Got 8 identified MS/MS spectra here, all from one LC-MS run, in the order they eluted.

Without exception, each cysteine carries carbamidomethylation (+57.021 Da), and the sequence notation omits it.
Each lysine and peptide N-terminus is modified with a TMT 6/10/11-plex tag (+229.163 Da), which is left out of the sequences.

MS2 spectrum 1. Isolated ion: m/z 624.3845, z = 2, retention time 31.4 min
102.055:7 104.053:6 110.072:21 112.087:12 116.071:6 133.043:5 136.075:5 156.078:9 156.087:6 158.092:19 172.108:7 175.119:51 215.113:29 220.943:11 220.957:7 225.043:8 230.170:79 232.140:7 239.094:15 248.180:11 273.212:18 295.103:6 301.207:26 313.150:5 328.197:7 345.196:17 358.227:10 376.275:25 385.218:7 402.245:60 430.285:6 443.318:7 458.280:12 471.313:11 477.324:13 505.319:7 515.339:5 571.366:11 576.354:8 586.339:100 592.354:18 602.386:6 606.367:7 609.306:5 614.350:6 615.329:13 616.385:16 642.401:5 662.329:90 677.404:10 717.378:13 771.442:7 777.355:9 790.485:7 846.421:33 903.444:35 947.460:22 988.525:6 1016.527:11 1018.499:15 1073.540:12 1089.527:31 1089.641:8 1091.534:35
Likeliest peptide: DILAETK, very likely, 90%
Identified fragments:
102.055 7 imm(E)
104.053 6 n/a
110.072 21 n/a
112.087 12 n/a
116.071 6 n/a
133.043 5 n/a
136.075 5 n/a
156.078 9 n/a
156.087 6 n/a
158.092 19 n/a
172.108 7 n/a
175.119 51 n/a
215.113 29 n/a
220.943 11 n/a
220.957 7 n/a
225.043 8 n/a
230.170 79 intact tag
232.140 7 n/a
239.094 15 n/a
248.180 11 n/a
273.212 18 n/a
295.103 6 n/a
301.207 26 n/a
313.150 5 n/a
328.197 7 n/a
345.196 17 b1
358.227 10 n/a
376.275 25 y1
385.218 7 n/a
402.245 60 n/a
430.285 6 a2
443.318 7 n/a
458.280 12 b2
471.313 11 n/a
477.324 13 y2
505.319 7 n/a
515.339 5 n/a
571.366 11 b3
576.354 8 n/a
586.339 100 n/a
592.354 18 n/a
602.386 6 n/a
606.367 7 y3
609.306 5 n/a
614.350 6 n/a
615.329 13 n/a
616.385 16 n/a
642.401 5 b4
662.329 90 n/a
677.404 10 y4
717.378 13 n/a
771.442 7 b5
777.355 9 n/a
790.485 7 y5
846.421 33 n/a
903.444 35 n/a
947.460 22 n/a
988.525 6 n/a
1016.527 11 n/a
1018.499 15 n/a
1073.540 12 n/a
1089.527 31 n/a
1089.641 8 n/a
1091.534 35 n/a
Likely co-fragmented peptide: AGLDMEGLGR, charge 2, m/z 624.33; its peaks: y1 = 175.119, y2 = 232.140, b2 = 358.227, y4 = 402.245, b3 = 471.313, b4 = 586.339, y6 = 662.329, b5 = 717.378, y7 = 777.355, b6 = 846.421, b7 = 903.444, y9 = 947.460, b8 = 1016.527

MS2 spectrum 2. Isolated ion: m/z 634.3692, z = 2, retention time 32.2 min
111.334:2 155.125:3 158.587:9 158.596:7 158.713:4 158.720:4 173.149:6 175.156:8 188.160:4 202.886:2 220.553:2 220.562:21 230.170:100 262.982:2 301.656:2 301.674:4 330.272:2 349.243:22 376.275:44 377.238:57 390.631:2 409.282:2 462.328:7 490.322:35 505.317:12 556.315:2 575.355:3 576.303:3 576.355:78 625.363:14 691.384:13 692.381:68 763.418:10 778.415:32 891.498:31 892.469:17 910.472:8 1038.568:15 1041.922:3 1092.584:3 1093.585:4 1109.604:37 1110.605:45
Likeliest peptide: FLSDAEK, near certain, 99%
Identified fragments:
111.334 2 n/a
155.125 3 n/a
158.587 9 n/a
158.596 7 n/a
158.713 4 n/a
158.720 4 n/a
173.149 6 n/a
175.156 8 n/a
188.160 4 n/a
202.886 2 n/a
220.553 2 n/a
220.562 21 n/a
230.170 100 intact tag
262.982 2 n/a
301.656 2 n/a
301.674 4 n/a
330.272 2 n/a
349.243 22 a1
376.275 44 y1
377.238 57 b1
390.631 2 n/a
409.282 2 n/a
462.328 7 a2
490.322 35 b2
505.317 12 y2
556.315 2 n/a
575.355 3 n/a
576.303 3 n/a
576.355 78 y3
625.363 14 parent-H2O(2+)
691.384 13 y4
692.381 68 b4
763.418 10 b5
778.415 32 y5
891.498 31 y6
892.469 17 b6
910.472 8 n/a
1038.568 15 n/a
1041.922 3 n/a
1092.584 3 n/a
1093.585 4 n/a
1109.604 37 n/a
1110.605 45 n/a

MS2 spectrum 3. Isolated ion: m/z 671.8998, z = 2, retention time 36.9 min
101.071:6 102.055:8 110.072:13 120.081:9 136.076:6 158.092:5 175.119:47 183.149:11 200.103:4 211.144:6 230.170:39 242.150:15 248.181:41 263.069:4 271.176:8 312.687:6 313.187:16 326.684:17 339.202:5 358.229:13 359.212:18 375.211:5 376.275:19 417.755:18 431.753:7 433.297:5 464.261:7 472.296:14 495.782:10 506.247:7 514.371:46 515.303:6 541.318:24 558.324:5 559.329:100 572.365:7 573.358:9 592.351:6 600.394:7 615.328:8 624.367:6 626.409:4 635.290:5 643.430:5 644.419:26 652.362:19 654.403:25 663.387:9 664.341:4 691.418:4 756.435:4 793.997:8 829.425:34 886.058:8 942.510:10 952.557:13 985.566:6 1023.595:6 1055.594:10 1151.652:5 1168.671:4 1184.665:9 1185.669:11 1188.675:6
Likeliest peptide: QQEVDLLIR, near certain, 99%
Identified fragments:
101.071 6 imm(Q)
102.055 8 imm(E)
110.072 13 n/a
120.081 9 n/a
136.076 6 n/a
158.092 5 y1-NH3
175.119 47 y1
183.149 11 n/a
200.103 4 n/a
211.144 6 n/a
230.170 39 intact tag
242.150 15 n/a
248.181 41 n/a
263.069 4 n/a
271.176 8 y2-NH3
312.687 6 n/a
313.187 16 n/a
326.684 17 n/a
339.202 5 n/a
358.229 13 b1
359.212 18 n/a
375.211 5 n/a
376.275 19 n/a
417.755 18 n/a
431.753 7 n/a
433.297 5 n/a
464.261 7 n/a
472.296 14 n/a
495.782 10 n/a
506.247 7 n/a
514.371 46 y4
515.303 6 n/a
541.318 24 n/a
558.324 5 n/a
559.329 100 n/a
572.365 7 n/a
573.358 9 n/a
592.351 6 n/a
600.394 7 n/a
615.328 8 b3
624.367 6 n/a
626.409 4 n/a
635.290 5 n/a
643.430 5 n/a
644.419 26 n/a
652.362 19 n/a
654.403 25 n/a
663.387 9 parent-NH3(2+)
664.341 4 n/a
691.418 4 n/a
756.435 4 n/a
793.997 8 n/a
829.425 34 b5
886.058 8 n/a
942.510 10 b6
952.557 13 n/a
985.566 6 y8
1023.595 6 n/a
1055.594 10 b7
1151.652 5 b8-NH3
1168.671 4 b8
1184.665 9 n/a
1185.669 11 n/a
1188.675 6 n/a

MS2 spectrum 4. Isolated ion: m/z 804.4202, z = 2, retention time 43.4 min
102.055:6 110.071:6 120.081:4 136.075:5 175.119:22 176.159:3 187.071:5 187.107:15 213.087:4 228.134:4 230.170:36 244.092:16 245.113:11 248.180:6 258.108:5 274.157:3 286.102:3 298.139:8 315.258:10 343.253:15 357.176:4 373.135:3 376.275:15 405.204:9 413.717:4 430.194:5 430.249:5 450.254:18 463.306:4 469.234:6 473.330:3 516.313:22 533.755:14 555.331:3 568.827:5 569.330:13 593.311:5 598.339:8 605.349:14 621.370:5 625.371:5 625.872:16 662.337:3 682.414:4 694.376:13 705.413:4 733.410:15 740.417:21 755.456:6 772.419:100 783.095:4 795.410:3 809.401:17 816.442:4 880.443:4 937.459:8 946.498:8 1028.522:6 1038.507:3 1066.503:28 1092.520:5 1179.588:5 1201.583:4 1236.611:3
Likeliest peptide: LM[+15.9949]GDAFPDLVER, very likely, 90%
Identified fragments:
102.055 6 imm(E)
110.071 6 n/a
120.081 4 imm(F)
136.075 5 n/a
175.119 22 y1
176.159 3 n/a
187.071 5 n/a
187.107 15 n/a
213.087 4 n/a
228.134 4 n/a
230.170 36 intact tag
244.092 16 n/a
245.113 11 n/a
248.180 6 n/a
258.108 5 n/a
274.157 3 n/a
286.102 3 n/a
298.139 8 n/a
315.258 10 a1
343.253 15 b1
357.176 4 n/a
373.135 3 n/a
376.275 15 n/a
405.204 9 n/a
413.717 4 n/a
430.194 5 n/a
430.249 5 n/a
450.254 18 n/a
463.306 4 n/a
469.234 6 n/a
473.330 3 n/a
516.313 22 y4
533.755 14 n/a
555.331 3 n/a
568.827 5 n/a
569.330 13 n/a
593.311 5 n/a
598.339 8 b4-CH4SO
605.349 14 n/a
621.370 5 n/a
625.371 5 n/a
625.872 16 n/a
662.337 3 b4
682.414 4 n/a
694.376 13 n/a
705.413 4 n/a
733.410 15 n/a
740.417 21 n/a
755.456 6 n/a
772.419 100 parent-CH4SO(2+)
783.095 4 n/a
795.410 3 parent-H2O(2+)
809.401 17 n/a
816.442 4 b6-CH4SO
880.443 4 b6
937.459 8 n/a
946.498 8 y8
1028.522 6 b8-CH4SO
1038.507 3 n/a
1066.503 28 n/a
1092.520 5 b8
1179.588 5 n/a
1201.583 4 y11-CH4SO
1236.611 3 n/a

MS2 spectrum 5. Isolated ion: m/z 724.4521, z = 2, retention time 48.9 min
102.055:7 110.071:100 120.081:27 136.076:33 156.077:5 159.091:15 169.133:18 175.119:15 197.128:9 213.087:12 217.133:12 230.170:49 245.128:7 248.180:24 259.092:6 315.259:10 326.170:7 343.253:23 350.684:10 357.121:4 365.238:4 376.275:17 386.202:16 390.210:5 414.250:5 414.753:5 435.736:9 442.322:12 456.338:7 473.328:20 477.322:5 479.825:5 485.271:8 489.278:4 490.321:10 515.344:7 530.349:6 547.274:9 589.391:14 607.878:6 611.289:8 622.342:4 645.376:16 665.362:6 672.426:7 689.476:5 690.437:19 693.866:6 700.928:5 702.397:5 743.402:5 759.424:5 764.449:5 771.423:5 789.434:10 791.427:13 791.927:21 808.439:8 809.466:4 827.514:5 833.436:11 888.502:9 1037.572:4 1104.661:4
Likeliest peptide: MADLVLVTK, very likely, 90%
Identified fragments:
102.055 7 n/a
110.071 100 n/a
120.081 27 n/a
136.076 33 n/a
156.077 5 n/a
159.091 15 n/a
169.133 18 n/a
175.119 15 n/a
197.128 9 n/a
213.087 12 n/a
217.133 12 n/a
230.170 49 intact tag
245.128 7 n/a
248.180 24 n/a
259.092 6 n/a
315.259 10 n/a
326.170 7 n/a
343.253 23 n/a
350.684 10 n/a
357.121 4 n/a
365.238 4 n/a
376.275 17 y1
386.202 16 n/a
390.210 5 n/a
414.250 5 n/a
414.753 5 n/a
435.736 9 n/a
442.322 12 n/a
456.338 7 n/a
473.328 20 n/a
477.322 5 y2
479.825 5 n/a
485.271 8 n/a
489.278 4 n/a
490.321 10 n/a
515.344 7 n/a
530.349 6 n/a
547.274 9 b3
589.391 14 n/a
607.878 6 n/a
611.289 8 n/a
622.342 4 n/a
645.376 16 n/a
665.362 6 n/a
672.426 7 n/a
689.476 5 y4
690.437 19 n/a
693.866 6 n/a
700.928 5 n/a
702.397 5 n/a
743.402 5 n/a
759.424 5 b5
764.449 5 n/a
771.423 5 n/a
789.434 10 n/a
791.427 13 n/a
791.927 21 n/a
808.439 8 n/a
809.466 4 n/a
827.514 5 n/a
833.436 11 n/a
888.502 9 n/a
1037.572 4 n/a
1104.661 4 n/a

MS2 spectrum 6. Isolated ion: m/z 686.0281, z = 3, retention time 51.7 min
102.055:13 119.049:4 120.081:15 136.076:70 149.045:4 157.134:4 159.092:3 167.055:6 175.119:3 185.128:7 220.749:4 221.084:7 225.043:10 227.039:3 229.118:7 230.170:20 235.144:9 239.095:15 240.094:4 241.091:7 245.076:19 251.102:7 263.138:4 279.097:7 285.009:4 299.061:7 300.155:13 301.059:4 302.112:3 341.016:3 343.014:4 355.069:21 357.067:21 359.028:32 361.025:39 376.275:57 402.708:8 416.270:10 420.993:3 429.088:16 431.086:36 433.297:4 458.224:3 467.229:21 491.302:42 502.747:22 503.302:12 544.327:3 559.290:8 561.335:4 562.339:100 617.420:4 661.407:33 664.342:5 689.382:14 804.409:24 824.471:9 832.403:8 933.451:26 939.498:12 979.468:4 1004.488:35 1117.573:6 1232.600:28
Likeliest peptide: SVSWDEALDYVADK, near certain, 99%
Identified fragments:
102.055 13 imm(E)
119.049 4 n/a
120.081 15 n/a
136.076 70 imm(Y)
149.045 4 n/a
157.134 4 int. AL-CO
159.092 3 imm(W)
167.055 6 n/a
175.119 3 n/a
185.128 7 int. AL
220.749 4 n/a
221.084 7 n/a
225.043 10 n/a
227.039 3 n/a
229.118 7 int. LD
230.170 20 intact tag
235.144 9 int. YV-CO
239.095 15 n/a
240.094 4 n/a
241.091 7 n/a
245.076 19 int. DE
251.102 7 int. DY-CO
263.138 4 int. YV
279.097 7 int. DY
285.009 4 n/a
299.061 7 n/a
300.155 13 int. ALD
301.059 4 n/a
302.112 3 int. WD
341.016 3 n/a
343.014 4 n/a
355.069 21 n/a
357.067 21 n/a
359.028 32 n/a
361.025 39 n/a
376.275 57 y1
402.708 8 n/a
416.270 10 b2
420.993 3 n/a
429.088 16 n/a
431.086 36 n/a
433.297 4 n/a
458.224 3 n/a
467.229 21 n/a
491.302 42 y2
502.747 22 n/a
503.302 12 b3
544.327 3 y3-H2O
559.290 8 n/a
561.335 4 n/a
562.339 100 y3
617.420 4 n/a
661.407 33 y4
664.342 5 n/a
689.382 14 b4
804.409 24 b5
824.471 9 y5
832.403 8 n/a
933.451 26 b6
939.498 12 y6
979.468 4 n/a
1004.488 35 b7
1117.573 6 b8
1232.600 28 b9

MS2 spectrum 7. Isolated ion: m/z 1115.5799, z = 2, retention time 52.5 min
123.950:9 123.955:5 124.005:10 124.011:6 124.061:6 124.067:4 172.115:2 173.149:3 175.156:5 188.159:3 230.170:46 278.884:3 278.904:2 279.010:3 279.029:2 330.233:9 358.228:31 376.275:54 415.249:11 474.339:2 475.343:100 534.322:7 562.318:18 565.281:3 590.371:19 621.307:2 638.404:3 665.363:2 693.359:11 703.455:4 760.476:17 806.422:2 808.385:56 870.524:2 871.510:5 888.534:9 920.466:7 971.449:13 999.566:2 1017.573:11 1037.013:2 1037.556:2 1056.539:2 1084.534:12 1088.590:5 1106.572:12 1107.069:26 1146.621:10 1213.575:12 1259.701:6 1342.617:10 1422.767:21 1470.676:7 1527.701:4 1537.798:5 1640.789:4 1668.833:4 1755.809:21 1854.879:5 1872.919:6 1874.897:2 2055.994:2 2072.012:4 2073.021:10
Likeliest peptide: QGFMDYLEEQGLDVK, near certain, 99%
Identified fragments:
123.950 9 n/a
123.955 5 n/a
124.005 10 n/a
124.011 6 n/a
124.061 6 n/a
124.067 4 n/a
172.115 2 n/a
173.149 3 n/a
175.156 5 n/a
188.159 3 n/a
230.170 46 intact tag
278.884 3 n/a
278.904 2 n/a
279.010 3 n/a
279.029 2 n/a
330.233 9 a1
358.228 31 b1
376.275 54 y1
415.249 11 b2
474.339 2 n/a
475.343 100 y2
534.322 7 a3
562.318 18 b3
565.281 3 n/a
590.371 19 y3
621.307 2 n/a
638.404 3 n/a
665.363 2 a4
693.359 11 b4
703.455 4 y4
760.476 17 y5
806.422 2 n/a
808.385 56 b5
870.524 2 y6-H2O
871.510 5 y6-NH3
888.534 9 y6
920.466 7 n/a
971.449 13 b6
999.566 2 y7-H2O
1017.573 11 y7
1037.013 2 n/a
1037.556 2 n/a
1056.539 2 a7
1084.534 12 b7
1088.590 5 n/a
1106.572 12 parent-H2O(2+)
1107.069 26 parent-NH3(2+)
1146.621 10 y8
1213.575 12 b8
1259.701 6 y9
1342.617 10 b9
1422.767 21 y10
1470.676 7 b10
1527.701 4 b11
1537.798 5 y11
1640.789 4 b12
1668.833 4 y12
1755.809 21 b13
1854.879 5 b14
1872.919 6 y14
1874.897 2 n/a
2055.994 2 n/a
2072.012 4 n/a
2073.021 10 n/a

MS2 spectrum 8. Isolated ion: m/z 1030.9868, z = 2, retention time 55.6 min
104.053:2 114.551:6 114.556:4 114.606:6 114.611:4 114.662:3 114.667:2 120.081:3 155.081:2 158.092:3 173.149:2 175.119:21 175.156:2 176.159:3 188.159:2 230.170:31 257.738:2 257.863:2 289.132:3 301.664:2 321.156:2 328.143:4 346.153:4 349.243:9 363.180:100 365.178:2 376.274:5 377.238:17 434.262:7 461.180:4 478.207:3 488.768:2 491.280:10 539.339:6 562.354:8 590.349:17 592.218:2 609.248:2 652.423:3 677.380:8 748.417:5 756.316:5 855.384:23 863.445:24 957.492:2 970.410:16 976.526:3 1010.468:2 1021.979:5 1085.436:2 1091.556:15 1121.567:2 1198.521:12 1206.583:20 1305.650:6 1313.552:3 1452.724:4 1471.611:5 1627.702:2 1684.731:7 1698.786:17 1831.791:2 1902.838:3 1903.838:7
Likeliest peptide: FGGVSADLDDVFMDGMR, near certain, 99%
Identified fragments:
104.053 2 imm(M)
114.551 6 n/a
114.556 4 n/a
114.606 6 n/a
114.611 4 n/a
114.662 3 n/a
114.667 2 n/a
120.081 3 imm(F)
155.081 2 n/a
158.092 3 y1-NH3
173.149 2 n/a
175.119 21 y1
175.156 2 n/a
176.159 3 n/a
188.159 2 n/a
230.170 31 intact tag
257.738 2 n/a
257.863 2 n/a
289.132 3 y2-NH3
301.664 2 n/a
321.156 2 n/a
328.143 4 n/a
346.153 4 y3-NH3
349.243 9 a1
363.180 100 y3
365.178 2 n/a
376.274 5 n/a
377.238 17 b1
434.262 7 b2
461.180 4 y4-NH3
478.207 3 y4
488.768 2 n/a
491.280 10 b3
539.339 6 n/a
562.354 8 a4
590.349 17 b4
592.218 2 y5-NH3
609.248 2 y5
652.423 3 n/a
677.380 8 b5
748.417 5 b6
756.316 5 y6
855.384 23 y7
863.445 24 b7
957.492 2 n/a
970.410 16 y8
976.526 3 b8
1010.468 2 n/a
1021.979 5 parent-H2O(2+)
1085.436 2 y9
1091.556 15 b9
1121.567 2 n/a
1198.521 12 y10
1206.583 20 b10
1305.650 6 b11
1313.552 3 y11
1452.724 4 b12
1471.611 5 y13
1627.702 2 y15
1684.731 7 y16
1698.786 17 b14
1831.791 2 n/a
1902.838 3 n/a
1903.838 7 n/a

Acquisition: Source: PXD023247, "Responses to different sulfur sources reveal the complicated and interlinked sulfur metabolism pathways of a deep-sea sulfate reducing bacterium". The sample was sourced from Oceanidesulfovibrio marinus. Sample conditions: run type: fraction series; strain: CS1; material: cells. Cleaved with trypsin. Acquisition details: instrument Q Exactive Plus, fragmentation HCD.